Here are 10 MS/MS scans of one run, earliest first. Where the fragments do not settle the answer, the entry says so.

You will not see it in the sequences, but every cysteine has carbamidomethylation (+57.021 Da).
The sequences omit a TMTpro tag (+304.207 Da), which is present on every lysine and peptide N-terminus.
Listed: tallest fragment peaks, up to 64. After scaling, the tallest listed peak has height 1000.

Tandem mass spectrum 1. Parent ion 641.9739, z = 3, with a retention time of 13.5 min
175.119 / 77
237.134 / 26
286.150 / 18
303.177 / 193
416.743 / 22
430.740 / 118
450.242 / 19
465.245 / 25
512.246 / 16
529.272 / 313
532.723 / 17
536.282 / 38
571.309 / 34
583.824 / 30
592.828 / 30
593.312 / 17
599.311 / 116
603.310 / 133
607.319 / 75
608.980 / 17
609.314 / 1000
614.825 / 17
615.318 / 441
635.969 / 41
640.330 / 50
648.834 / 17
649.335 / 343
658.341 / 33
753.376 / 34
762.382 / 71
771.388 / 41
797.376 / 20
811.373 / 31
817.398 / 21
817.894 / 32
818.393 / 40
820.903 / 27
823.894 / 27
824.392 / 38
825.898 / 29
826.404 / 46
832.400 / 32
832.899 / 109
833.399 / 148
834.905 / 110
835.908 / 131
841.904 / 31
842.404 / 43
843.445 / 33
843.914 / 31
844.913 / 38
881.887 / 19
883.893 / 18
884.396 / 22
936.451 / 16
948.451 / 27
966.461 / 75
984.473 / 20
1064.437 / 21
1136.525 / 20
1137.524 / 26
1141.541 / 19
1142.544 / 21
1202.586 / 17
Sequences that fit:
#1 CAAPRPPSSS(ph)PEQR, probability 98%
Modifications: phosphorylation on S10; Theoretical neutral mass: 1922.8995 Da; Organism: Homo sapiens; Neutral mass: 1922.900 Da
Ions assigned:
mz,ion
175.12,y(1)
303.18,y(2)
529.27,y(4)
1064.44,y(9)
532.72,y(9)^2
465.25,b(1)
536.28,b(2)
607.32,b(3)
430.74,b(5)^2
571.31,b(8)^2
614.83,b(9)^2
811.37,b(12)^2
286.15,y(2)-17
512.25,y(4)-17
966.46,y(9)-98
843.45,b(5)-17
649.34,b(10)-98^2
762.38,b(12)-98^2
826.40,b(13)-98^2
609.31,prec-98^3
635.97,prec-18^3

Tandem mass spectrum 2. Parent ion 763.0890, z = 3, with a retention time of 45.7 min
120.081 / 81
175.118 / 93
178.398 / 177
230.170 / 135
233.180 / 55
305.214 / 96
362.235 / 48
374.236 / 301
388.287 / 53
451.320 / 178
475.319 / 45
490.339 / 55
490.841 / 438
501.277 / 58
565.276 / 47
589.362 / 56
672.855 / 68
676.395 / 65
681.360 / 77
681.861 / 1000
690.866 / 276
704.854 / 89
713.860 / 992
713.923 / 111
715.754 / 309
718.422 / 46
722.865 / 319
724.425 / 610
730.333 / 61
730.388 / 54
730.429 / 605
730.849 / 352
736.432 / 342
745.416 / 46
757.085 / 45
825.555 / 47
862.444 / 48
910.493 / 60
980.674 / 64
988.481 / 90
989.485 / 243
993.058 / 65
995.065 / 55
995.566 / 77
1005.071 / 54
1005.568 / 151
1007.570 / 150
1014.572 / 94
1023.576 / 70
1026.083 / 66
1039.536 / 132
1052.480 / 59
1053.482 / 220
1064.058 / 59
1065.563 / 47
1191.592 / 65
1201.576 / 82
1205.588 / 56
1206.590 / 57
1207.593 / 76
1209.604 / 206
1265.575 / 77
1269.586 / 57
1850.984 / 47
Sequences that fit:
#1 GLNSSFETS(ph)PKK, probability 90%
#2 GLNSSFET(ph)SPKK, probability 5%
Positional isomers that this scan does not fully resolve.
Modifications: phosphorylation on S9; Theoretical neutral mass: 2286.2442 Da; Organism: Homo sapiens; Neutral mass: 2286.245 Da
Ions assigned (first sequence):
mz,ion
451.32,y(1)
980.67,y(3)
490.84,y(3)^2
362.24,b(1)
475.32,b(2)
589.36,b(3)
676.40,b(4)
910.49,b(6)
1039.54,b(7)
745.42,b(5)-18
1209.60,b(9)-98
730.43,prec-98^3
757.09,prec-18^3
120.08,imm. F
305.21,intact tag

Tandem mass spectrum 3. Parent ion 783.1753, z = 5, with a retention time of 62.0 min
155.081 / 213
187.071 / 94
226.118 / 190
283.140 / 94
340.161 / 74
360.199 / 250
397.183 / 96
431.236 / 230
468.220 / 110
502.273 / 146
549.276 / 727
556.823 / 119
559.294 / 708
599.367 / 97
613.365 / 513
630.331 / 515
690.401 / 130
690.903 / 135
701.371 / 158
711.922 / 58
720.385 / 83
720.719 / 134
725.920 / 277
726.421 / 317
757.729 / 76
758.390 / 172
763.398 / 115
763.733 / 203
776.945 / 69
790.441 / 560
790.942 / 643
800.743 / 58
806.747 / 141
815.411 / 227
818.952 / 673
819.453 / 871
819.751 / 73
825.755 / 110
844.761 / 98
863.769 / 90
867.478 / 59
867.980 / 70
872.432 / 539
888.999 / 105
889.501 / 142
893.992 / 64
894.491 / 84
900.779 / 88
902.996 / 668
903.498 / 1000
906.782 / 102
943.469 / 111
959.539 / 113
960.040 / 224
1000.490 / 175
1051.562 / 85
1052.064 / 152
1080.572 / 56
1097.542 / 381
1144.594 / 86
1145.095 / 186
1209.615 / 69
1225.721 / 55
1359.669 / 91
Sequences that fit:
#1 ESPRPLQLPGAEGPAIS(ph)DGEEGGGEPGAGGGAAGAAGAGR, probability 99%
Modifications: phosphorylation on S17; Theoretical neutral mass: 3910.8408 Da; Organism: Homo sapiens; Neutral mass: 3910.840 Da
Ions assigned:
mz,ion
360.20,y(4)
431.24,y(5)
502.27,y(6)
559.29,y(7)
630.33,y(8)
701.37,y(9)
758.39,y(10)
815.41,y(11)
872.43,y(12)
943.47,y(13)
1000.49,y(14)
1097.54,y(15)
549.28,y(15)^2
556.82,b(7)^2
1225.72,b(8)
613.37,b(8)^2
690.40,b(10)^2
725.92,b(11)^2
790.44,b(12)^2
818.95,b(13)^2
867.48,b(14)^2
903.00,b(15)^2
959.54,b(16)^2
893.99,b(15)-18^2
894.49,b(15)-17^2
1051.56,b(18)-98^2
1144.59,b(20)-98^2
155.08,int. PG
187.07,int. EG
226.12,int. PGA
283.14,int. PGAG
340.16,int. PGAGG
397.18,int. PGAGGG
690.90,b(10)^2+i
726.42,b(11)^2+i
790.94,b(12)^2+i
819.45,b(13)^2+i
867.98,b(14)^2+i
903.50,b(15)^2+i
960.04,b(16)^2+i
1052.06,b(18)-98^2+i
1145.10,b(20)-98^2+i

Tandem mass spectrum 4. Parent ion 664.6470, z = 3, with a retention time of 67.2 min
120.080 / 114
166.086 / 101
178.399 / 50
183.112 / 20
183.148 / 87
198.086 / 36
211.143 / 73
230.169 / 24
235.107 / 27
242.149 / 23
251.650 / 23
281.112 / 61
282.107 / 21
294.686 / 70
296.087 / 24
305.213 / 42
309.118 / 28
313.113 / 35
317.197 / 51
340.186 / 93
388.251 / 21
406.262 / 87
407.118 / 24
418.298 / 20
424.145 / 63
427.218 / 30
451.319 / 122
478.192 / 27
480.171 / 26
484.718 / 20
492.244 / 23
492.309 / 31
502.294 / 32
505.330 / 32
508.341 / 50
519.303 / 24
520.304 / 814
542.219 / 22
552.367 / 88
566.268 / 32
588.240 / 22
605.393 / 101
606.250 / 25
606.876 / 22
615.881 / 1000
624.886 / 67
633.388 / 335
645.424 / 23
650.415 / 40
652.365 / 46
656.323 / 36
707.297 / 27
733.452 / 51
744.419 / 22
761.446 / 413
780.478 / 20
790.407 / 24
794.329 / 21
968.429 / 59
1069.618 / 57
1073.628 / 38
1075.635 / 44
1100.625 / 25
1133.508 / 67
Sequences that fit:
#1 TNLQPLESTQS(ph)QDF, probability 70%
#2 TNLQPLES(ph)TQSQDF, probability 15%
#3 TNLQPLEST(ph)QSQDF, probability 10%
Positional isomers that this scan does not fully resolve.
Organism: Homo sapiens; Neutral mass: 1990.919 Da
Ions assigned (first sequence):
mz,ion
166.09,y(1)
281.11,y(2)
406.26,b(1)
520.30,b(2)
633.39,b(3)
761.45,b(4)
1100.63,b(7)
478.19,y(4)-98
606.25,y(5)-98
707.30,y(6)-98
794.33,y(7)-98
1133.51,y(10)-98
502.29,b(2)-18
744.42,b(4)-17
492.31,a(2)
605.39,a(3)
733.45,a(4)
183.15,int. PL-28
211.14,int. PL
242.15,int. LQ
340.19,int. PLE
427.22,int. PLES
656.32,int. PLESTQ
120.08,imm. F
305.21,intact tag

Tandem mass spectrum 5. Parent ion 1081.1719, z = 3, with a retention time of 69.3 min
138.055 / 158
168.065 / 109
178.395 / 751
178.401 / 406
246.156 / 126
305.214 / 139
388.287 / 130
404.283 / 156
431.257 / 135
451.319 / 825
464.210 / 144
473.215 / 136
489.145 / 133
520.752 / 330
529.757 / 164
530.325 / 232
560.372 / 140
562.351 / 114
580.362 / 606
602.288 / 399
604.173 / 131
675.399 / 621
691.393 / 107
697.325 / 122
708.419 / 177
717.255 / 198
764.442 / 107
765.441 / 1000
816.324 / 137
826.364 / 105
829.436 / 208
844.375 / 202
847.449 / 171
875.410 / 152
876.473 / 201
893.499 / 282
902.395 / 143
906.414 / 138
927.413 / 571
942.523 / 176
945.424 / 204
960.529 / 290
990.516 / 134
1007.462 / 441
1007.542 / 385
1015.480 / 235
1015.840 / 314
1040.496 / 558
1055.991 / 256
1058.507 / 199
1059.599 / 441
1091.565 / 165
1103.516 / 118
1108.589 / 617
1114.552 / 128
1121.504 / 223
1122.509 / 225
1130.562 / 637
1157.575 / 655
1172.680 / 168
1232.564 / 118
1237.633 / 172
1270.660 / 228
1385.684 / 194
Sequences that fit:
#1 GS(ph)VSETIVIDDEEDMETNQGQEK, probability 99%
Modifications: phosphorylation on S2; Theoretical neutral mass: 3240.4878 Da; Organism: Homo sapiens; Neutral mass: 3240.494 Da
Ions assigned:
mz,ion
451.32,y(1)
580.36,y(2)
708.42,y(3)
765.44,y(4)
893.50,y(5)
1007.54,y(6)
1108.59,y(7)
1237.63,y(8)
844.38,b(5)
945.42,b(6)
1058.51,b(7)
1157.58,b(8)
1270.66,b(9)
1385.68,b(10)
562.35,y(2)-18
691.39,y(3)-17
876.47,y(5)-17
990.52,y(6)-17
1091.57,y(7)-17
431.26,b(2)-98
530.33,b(3)-98
697.33,b(4)-18
826.36,b(5)-18
847.45,b(6)-98
927.41,b(6)-18
960.53,b(7)-98
1040.50,b(7)-18
1059.60,b(8)-98
1172.68,b(9)-98
489.15,int. DDEE
305.21,intact tag

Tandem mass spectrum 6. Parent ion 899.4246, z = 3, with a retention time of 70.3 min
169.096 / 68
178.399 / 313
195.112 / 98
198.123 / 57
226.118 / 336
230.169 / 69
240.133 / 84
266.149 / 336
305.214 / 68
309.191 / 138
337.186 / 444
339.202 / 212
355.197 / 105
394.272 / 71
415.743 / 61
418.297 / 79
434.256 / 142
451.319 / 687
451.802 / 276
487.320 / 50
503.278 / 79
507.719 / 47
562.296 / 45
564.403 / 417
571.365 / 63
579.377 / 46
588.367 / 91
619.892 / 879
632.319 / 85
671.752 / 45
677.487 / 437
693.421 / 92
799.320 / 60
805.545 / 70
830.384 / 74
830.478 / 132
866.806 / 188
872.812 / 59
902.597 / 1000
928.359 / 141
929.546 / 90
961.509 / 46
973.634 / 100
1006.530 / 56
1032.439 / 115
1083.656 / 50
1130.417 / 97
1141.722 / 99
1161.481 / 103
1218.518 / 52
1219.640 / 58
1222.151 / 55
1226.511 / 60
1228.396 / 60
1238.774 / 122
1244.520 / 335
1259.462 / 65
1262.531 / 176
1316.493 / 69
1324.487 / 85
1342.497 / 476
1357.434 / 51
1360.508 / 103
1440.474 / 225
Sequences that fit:
#1 ES(ph)ES(ph)ESDETPPAAPQLIK, probability 90%
#2 ES(ph)ESES(ph)DETPPAAPQLIK, probability 5%
Positional isomers that this scan does not fully resolve.
Modifications: phosphorylation on S2 and phosphorylation on S4; Theoretical neutral mass: 2695.2528 Da; Organism: Homo sapiens; Neutral mass: 2695.252 Da
Ions assigned (first sequence):
mz,ion
451.32,y(1)
564.40,y(2)
677.49,y(3)
805.55,y(4)
902.60,y(5)
451.80,y(5)^2
973.63,y(6)
487.32,y(6)^2
1141.72,y(8)
571.37,y(8)^2
1238.77,y(9)
619.89,y(9)^2
434.26,b(1)
1228.40,b(7)
1357.43,b(8)
503.28,b(2)-98
632.32,b(3)-98
799.32,b(4)-98
928.36,b(5)-98
1130.42,b(7)-98
1259.46,b(8)-98
1360.51,b(9)-98
1440.47,b(9)-18
169.10,int. PA
195.11,int. PP
198.12,int. PQ-28
226.12,int. PQ
240.13,int. PAA
266.15,int. PPA
337.19,int. PPAA
339.20,int. PQL
562.30,int. PPAAPQ
305.21,intact tag

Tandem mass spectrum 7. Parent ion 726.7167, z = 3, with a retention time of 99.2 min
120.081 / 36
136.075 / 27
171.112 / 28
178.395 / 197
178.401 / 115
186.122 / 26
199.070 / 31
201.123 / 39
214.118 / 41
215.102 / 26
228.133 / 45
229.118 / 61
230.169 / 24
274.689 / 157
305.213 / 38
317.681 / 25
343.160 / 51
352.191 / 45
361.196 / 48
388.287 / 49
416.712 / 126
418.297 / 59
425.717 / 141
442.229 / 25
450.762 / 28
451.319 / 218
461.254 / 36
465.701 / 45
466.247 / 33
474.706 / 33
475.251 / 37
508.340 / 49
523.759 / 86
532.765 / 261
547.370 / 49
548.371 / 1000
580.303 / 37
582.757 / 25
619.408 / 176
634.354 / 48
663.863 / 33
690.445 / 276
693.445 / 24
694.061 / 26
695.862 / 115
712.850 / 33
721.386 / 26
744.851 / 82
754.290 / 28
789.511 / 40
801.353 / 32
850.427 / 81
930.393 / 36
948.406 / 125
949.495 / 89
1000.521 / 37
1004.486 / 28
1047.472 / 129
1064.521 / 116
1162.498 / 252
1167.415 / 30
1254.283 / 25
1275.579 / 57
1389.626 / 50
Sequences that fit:
#1 IS(ph)M(ox)SEVDLNVAAPK, probability 98%
Modifications: phosphorylation on S2 and oxidation on M3; Theoretical neutral mass: 2177.1300 Da; Organism: Homo sapiens; Neutral mass: 2177.128 Da
Ions assigned:
mz,ion
451.32,y(1)
548.37,y(2)
274.69,y(2)^2
619.41,y(3)
690.45,y(4)
789.51,y(5)
418.30,b(1)
948.41,b(5)
1047.47,b(6)
1162.50,b(7)
1275.58,b(8)
1389.63,b(9)
634.35,b(3)-98
721.39,b(4)-98
801.35,b(4)-18
850.43,b(5)-98
930.39,b(5)-18
949.50,b(6)-98
1064.52,b(7)-98
694.06,prec-98^3
171.11,int. VA
186.12,int. NV-28
201.12,int. EV-28
214.12,int. NV
215.10,int. VD
228.13,int. LN
229.12,int. EV
343.16,int. DLN
442.23,int. VDLN
305.21,intact tag

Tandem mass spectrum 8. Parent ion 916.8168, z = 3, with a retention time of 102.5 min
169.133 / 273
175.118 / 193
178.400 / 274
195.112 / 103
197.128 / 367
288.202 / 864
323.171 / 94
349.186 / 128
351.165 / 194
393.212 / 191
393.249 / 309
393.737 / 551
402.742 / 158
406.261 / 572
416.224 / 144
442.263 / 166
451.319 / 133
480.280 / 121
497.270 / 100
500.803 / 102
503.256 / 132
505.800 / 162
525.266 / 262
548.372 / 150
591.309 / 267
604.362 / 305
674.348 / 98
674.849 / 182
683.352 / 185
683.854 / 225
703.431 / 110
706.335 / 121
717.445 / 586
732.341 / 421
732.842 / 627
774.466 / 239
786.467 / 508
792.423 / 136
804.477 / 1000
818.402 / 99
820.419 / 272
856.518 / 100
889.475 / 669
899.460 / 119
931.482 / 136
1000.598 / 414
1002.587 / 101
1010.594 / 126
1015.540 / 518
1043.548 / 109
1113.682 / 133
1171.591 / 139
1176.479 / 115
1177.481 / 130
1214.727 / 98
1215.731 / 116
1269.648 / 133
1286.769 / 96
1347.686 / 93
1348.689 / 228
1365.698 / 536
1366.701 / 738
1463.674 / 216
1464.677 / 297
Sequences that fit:
#1 TPTISPVITAPPSS(ph)PVLDTSDIR, probability 80%
#2 TPTISPVITAPPS(ph)SPVLDTSDIR, probability 15%
Positional isomers that this scan does not fully resolve.
Organism: Homo sapiens; Neutral mass: 2747.429 Da
Ions assigned (first sequence):
mz,ion
175.12,y(1)
288.20,y(2)
591.31,y(5)
706.34,y(6)
1015.54,y(9)
1463.67,y(13)
732.34,y(13)^2
406.26,b(1)
604.36,b(3)
717.45,b(4)
804.48,b(5)
1000.60,b(7)
1113.68,b(8)
1214.73,b(9)
1171.59,y(11)-98
1365.70,y(13)-98
683.35,y(13)-98^2
786.47,b(5)-18
169.13,int. PV-28
195.11,int. PP
197.13,int. PV
683.85,y(13)-98^2+i
732.84,y(13)^2+i
1215.73,b(9)+i
1366.70,y(13)-98+i
1464.68,y(13)+i

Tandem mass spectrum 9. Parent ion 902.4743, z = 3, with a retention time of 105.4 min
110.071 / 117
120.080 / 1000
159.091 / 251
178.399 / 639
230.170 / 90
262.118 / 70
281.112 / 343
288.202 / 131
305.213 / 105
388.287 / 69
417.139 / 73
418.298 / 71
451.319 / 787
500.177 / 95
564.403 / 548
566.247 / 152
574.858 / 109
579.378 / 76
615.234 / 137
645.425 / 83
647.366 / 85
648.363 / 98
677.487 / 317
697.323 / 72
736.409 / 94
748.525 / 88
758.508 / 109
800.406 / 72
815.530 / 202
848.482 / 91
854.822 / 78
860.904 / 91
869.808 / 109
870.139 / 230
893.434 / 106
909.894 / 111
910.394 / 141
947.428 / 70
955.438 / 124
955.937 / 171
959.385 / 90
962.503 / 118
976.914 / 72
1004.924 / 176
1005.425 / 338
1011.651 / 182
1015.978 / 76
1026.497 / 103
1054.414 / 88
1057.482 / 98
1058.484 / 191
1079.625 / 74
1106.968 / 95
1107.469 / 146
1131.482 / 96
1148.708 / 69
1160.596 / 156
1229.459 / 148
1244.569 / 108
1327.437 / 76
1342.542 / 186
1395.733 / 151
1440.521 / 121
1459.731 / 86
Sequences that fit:
#1 IINLGPVHPGPLS(ph)PEPQPM(ox)GVR, probability 90%
Modifications: phosphorylation on S13 and oxidation on M19; Theoretical neutral mass: 2704.4096 Da; Organism: Homo sapiens; Neutral mass: 2704.401 Da
Ions assigned:
mz,ion
800.41,y(7)
1026.50,y(9)
418.30,b(1)
645.43,b(3)
758.51,b(4)
815.53,b(5)
1011.65,b(7)
1148.71,b(8)
574.86,b(8)^2
736.41,y(7)-64
962.50,y(9)-64
1459.73,y(14)-98
110.07,imm. H
305.21,intact tag

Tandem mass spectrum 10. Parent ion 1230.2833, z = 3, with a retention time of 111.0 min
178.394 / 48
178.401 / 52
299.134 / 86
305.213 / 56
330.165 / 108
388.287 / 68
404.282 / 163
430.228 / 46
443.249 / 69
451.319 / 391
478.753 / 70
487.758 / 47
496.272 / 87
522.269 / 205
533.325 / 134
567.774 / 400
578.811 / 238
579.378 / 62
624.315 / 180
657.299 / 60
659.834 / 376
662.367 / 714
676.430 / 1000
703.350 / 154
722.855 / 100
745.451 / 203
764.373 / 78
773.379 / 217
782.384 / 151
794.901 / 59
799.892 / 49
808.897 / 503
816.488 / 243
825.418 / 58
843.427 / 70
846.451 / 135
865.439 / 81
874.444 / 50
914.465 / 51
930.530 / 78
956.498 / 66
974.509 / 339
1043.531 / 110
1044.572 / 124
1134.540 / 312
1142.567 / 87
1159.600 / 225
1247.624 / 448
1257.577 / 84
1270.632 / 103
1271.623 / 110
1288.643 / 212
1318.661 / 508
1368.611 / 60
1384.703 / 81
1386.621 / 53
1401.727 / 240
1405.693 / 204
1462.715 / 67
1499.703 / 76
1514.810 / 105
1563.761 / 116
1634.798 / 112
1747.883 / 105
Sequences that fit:
#1 VEEPSQCLASGTAISELIIEDNNAS(ph)PQK, probability 99%
Modifications: phosphorylation on S25; Theoretical neutral mass: 3687.8200 Da; Organism: Homo sapiens; Neutral mass: 3687.828 Da
Ions assigned:
mz,ion
451.32,y(1)
579.38,y(2)
676.43,y(3)
843.43,y(4)
914.47,y(5)
1257.58,y(8)
1386.62,y(9)
1499.70,y(10)
404.28,b(1)
533.33,b(2)
662.37,b(3)
846.45,b(5)
974.51,b(6)
1134.54,b(7)
1247.62,b(8)
1318.66,b(9)
1405.69,b(10)
1462.72,b(11)
1563.76,b(12)
1634.80,b(13)
1747.88,b(14)
745.45,y(4)-98
825.42,y(4)-18
816.49,y(5)-98
930.53,y(6)-98
1044.57,y(7)-98
1159.60,y(8)-98
1288.64,y(9)-98
1368.61,y(9)-18
1401.73,y(10)-98
1514.81,y(11)-98
956.50,b(6)-18
330.17,int. ISE
443.25,int. ISEL
657.30,int. PSQCLA
305.21,intact tag

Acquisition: Organism of origin: Homo sapiens. Sample conditions: extract: phosphopeptide enrichment (Fe-NTA). Cleavage enzyme: trypsin. Setup: Orbitrap Fusion Lumos, HCD.